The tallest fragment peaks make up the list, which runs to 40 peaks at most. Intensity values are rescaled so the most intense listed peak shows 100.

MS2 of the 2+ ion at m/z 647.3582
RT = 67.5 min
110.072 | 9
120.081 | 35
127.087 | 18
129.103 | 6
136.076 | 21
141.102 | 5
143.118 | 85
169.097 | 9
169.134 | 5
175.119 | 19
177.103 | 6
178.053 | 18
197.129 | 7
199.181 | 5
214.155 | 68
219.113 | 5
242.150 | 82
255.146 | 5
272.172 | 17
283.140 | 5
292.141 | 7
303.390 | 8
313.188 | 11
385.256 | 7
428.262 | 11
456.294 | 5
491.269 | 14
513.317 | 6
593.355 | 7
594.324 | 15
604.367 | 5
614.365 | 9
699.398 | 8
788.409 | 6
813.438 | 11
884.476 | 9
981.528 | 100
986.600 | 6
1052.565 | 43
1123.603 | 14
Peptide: [+57.0215]-LAAPANWQLPR
Confidence: 0.80
Measured neutral mass: 1292.702 Da
Interpreted peaks: int(AP-CO) (141.102); a1 (143.118); int(AP) (169.097); y1 (175.119); a2 (214.155); b2 (242.150); y2-NH3 (255.146); y2 (272.172); int(PAN) (283.140); b3 (313.188); y3 (385.256); y8++ (491.269); y4 (513.317); y5 (699.398); y6 (813.438); y7 (884.476); y8 (981.528); y9 (1052.565); y10 (1123.603)

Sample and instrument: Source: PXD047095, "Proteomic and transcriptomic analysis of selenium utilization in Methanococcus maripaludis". Taxonomy: Methanococcus maripaludis. Recorded for this sample: strain: JJ (DSM 2067); genome: CP026606; material: cells; medium: McSe medium. The digesting enzyme was trypsin. The peptide ions were fragmented by HCD; the mass spectrometer was Q Exactive.